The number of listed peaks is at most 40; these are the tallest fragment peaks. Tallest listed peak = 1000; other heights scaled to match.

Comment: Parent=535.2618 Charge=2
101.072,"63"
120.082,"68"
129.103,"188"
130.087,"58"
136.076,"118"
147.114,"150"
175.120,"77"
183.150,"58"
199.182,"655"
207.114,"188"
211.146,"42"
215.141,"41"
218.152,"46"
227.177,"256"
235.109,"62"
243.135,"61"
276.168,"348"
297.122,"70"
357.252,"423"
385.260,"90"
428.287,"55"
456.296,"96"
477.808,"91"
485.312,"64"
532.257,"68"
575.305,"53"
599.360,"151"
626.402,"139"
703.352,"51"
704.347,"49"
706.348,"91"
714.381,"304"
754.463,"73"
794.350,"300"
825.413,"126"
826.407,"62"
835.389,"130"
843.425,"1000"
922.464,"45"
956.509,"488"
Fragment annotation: F immonium (120.082), Y immonium (136.076), y1 (175.120), y2 (276.168), b4 (532.257), b6 (794.350)
Assignment: RYPDFDTR
How sure: probable, 90%
Formula: C47H68N14O15
Calculated mass: 1068.4989 Da
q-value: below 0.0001
Protein match: Maebl (DEACI_1944, A0A8S0WQ07)
Protein positions: 205-212
Measured neutral mass: 1068.509 Da
Looks chimeric with: ILEDNGAPIK (2+, m/z 535.30): y1 (147.114), b2 (227.177), y3 (357.252), y4 (428.287), y5 (485.312), y7 (714.381), y8 (843.425), y9 (956.509)

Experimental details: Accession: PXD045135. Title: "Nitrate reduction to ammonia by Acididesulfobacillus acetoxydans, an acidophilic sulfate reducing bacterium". The sample comes from Acididesulfobacillus acetoxydans. Recorded for this sample: strain: DSM 29876; material: cells; medium: anoxic basal medium with glycerol and yeast extract; time: mid-exponential phase; treatment: nitrate as electron acceptor (20 mM nitrate). Digestion was done with trypsin. MS instrument: Orbitrap Exploris 480 | fragmentation: HCD.